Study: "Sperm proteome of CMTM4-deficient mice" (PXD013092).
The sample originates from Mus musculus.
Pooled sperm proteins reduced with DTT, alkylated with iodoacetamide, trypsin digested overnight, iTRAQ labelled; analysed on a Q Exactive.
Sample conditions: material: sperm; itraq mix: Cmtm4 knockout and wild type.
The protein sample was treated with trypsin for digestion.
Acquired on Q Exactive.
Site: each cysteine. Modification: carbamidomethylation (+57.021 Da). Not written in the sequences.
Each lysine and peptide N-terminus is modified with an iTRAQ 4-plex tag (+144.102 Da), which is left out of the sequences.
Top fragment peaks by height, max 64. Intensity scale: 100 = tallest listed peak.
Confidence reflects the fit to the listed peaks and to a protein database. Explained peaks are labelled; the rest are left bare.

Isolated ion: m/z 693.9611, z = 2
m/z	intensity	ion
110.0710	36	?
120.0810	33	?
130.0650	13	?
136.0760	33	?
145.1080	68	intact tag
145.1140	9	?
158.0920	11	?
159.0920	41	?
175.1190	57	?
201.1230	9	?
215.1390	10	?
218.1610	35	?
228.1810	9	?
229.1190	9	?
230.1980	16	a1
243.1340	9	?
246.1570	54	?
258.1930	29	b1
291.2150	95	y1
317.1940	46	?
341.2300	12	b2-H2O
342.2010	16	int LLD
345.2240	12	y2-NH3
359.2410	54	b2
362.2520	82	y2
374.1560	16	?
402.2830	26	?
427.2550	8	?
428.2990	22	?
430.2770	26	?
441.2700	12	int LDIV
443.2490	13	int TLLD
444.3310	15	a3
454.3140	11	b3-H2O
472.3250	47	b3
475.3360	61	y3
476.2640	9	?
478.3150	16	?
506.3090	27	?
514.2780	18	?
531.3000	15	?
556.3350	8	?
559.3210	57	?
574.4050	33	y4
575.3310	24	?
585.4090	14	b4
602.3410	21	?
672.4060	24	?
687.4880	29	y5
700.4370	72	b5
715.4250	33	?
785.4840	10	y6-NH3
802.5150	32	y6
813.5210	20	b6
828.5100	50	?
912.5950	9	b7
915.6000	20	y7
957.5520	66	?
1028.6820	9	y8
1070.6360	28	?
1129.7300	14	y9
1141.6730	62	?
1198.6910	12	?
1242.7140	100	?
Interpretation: ITLLDIVIAK
ID confidence: almost certain
Other possibilities: none in contention
PTMs: only the fixed ones
Elemental formula: C60[13C]6H119N13[15N]2O16
Theoretical neutral mass: 1385.9101 Da
Precursor error: -1.8 ppm
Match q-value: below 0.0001
Source protein: Ataxin-10 (Atxn10, P28658)
Protein positions: 244-253
Organism: Mus musculus
Order not fixed by the main ion series: none